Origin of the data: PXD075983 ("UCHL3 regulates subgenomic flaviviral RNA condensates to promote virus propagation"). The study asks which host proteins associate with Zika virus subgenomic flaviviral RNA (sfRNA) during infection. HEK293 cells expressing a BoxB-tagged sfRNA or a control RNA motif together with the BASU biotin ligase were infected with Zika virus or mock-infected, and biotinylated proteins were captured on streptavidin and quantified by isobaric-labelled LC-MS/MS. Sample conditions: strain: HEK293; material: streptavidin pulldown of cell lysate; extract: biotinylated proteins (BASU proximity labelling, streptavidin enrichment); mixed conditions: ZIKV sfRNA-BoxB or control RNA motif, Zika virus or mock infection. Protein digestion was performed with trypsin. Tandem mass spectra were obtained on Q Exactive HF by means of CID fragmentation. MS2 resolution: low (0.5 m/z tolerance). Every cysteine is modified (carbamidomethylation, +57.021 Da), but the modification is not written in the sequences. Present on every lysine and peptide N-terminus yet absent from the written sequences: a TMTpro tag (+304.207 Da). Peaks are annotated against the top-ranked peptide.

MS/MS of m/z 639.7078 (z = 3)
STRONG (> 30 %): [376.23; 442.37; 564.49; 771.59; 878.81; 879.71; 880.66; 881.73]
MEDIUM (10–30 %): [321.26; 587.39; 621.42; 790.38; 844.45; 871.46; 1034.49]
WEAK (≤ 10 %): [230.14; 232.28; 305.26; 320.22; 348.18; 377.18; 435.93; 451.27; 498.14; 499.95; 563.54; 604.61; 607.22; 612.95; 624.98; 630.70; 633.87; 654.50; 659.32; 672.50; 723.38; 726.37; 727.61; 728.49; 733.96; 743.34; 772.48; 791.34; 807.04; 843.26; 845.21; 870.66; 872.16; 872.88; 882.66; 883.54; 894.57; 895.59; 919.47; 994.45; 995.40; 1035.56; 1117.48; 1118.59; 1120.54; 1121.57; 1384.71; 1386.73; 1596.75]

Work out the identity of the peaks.
y_1 +K = 451.27, y_2 +K = 883.54, y_2(2+) = 442.37, y_3(2+) +D = 499.95, y_4(2+) +E = 564.49, y_5(2+) +D = 621.42, y_6(2+) +T = 672.50, y_8(2+) +PT = 771.59, b_1 +A = 376.23, b_5 = 790.38, b_6 +E = 919.47, b_7 +D = 1034.49, b_8(2+) +K = 733.96, a_1 = 348.18, parent-H2O(3+) = 633.87, b_1 iso1 = 377.18, b_5 iso1 = 791.34, b_7 iso1 = 1035.56

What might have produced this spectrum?
APTTDEDKK
ID confidence: 99%

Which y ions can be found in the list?
y1, y2, y3, y4, y5, y6 and y8.